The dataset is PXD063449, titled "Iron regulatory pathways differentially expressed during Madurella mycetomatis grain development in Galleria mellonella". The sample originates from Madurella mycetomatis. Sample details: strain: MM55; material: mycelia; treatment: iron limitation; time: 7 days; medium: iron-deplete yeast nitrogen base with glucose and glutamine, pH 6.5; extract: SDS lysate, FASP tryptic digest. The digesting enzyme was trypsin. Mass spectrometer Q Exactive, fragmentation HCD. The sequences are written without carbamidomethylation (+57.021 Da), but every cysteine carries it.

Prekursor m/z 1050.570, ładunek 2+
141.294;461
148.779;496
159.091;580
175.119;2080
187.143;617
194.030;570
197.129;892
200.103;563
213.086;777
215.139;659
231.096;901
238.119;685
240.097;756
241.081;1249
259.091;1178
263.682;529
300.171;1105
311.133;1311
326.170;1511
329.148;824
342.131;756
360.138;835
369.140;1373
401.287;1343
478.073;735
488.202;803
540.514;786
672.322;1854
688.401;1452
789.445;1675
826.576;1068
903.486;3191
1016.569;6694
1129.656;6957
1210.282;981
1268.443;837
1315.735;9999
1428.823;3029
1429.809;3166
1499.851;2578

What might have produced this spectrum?
LTEEQALWIINTGTELLR 0.99

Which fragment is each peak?
Imm-W	159.091
y1	175.119
a2	187.143
b2-H2O	197.129
int. QA	200.103
int. TE-H2O	213.086
b2	215.139
int. TE	231.096
int. EE-H2O	241.081
int. EE	259.091
int. LW	300.171
int. EQA-H2O	311.133
b3-H2O	326.170
int. EQA	329.148
int. TEE-H2O	342.131
int. TEE	360.138
y3	401.287
int. TEEQ	488.202
b6	672.322
y6	688.401
y7	789.445
y8	903.486
y9	1016.569
y10	1129.656
y11	1315.735
y12	1428.823
y13	1499.851